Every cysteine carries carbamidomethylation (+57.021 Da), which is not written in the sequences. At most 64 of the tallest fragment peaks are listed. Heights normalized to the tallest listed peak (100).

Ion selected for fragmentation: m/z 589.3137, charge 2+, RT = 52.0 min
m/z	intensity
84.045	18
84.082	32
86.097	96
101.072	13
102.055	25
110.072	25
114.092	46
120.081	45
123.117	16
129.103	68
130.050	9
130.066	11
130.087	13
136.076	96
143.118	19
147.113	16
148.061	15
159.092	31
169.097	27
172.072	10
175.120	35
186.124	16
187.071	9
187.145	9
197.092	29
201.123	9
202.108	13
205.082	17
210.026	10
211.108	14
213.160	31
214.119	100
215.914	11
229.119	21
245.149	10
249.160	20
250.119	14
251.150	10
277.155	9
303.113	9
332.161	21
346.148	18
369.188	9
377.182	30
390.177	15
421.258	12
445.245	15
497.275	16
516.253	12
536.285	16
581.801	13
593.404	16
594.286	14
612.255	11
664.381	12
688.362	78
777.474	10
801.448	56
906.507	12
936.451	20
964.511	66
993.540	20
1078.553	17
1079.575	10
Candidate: VNYLVRVEGE, 99%
Monoisotopic mass: 1176.6139 Da
Precursor error: -0.9 ppm
Share of listed intensity explained: 51%
Cleavages seen: 6 of 9
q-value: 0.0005
Marked peaks: 148.06 is y1, 205.08 is y2, 688.36 is y6, 801.45 is y7, 964.51 is y8, 1078.55 is y9, 214.12 is b2, 377.18 is b3, 130.05 is y1-H2O, 187.07 is y2-H2O, 197.09 is b2-NH3, 186.12 is a2, 201.12 is internal-VE-CO, 211.11 is internal-VE-H2O, 213.16 is internal-LV, 229.12 is internal-VE, 249.16 is internal-YL-CO, 277.16 is internal-YL, 84.05 is imm(E-H2O), 86.10 is imm(L/I), 102.06 is imm(E), 136.08 is imm(Y)
Probable second peptide in the scan: WSELKDFVR (2+), giving 175.12 is y1, 421.26 is y3, 536.29 is y4, 664.38 is y5, 906.51 is y7, 993.54 is y8

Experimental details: Digestion: trypsin. Measured on Q Exactive HF-X (HCD).